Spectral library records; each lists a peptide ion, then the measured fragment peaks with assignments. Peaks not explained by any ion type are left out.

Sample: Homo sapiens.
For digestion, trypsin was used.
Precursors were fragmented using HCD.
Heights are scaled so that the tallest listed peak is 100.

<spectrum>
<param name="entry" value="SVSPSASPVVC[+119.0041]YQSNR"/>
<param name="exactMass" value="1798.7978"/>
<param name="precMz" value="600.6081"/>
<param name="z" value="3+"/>
<peak_mz>274.140 343.161 376.193 504.256 539.282 592.762 667.316 889.327 988.391 1087.466 1184.517 1429.620</peak_mz>
<ab>17 27 23 22 19 25 34 79 39 17 100 13</ab>
<assignment>"b3" "int SPSA" "y3" "y4" "int PSASPV" "y9^2" "y5" "y6" "y7" "y8" "y9" "y12"</assignment>
</spectrum>
Match confidence: 90%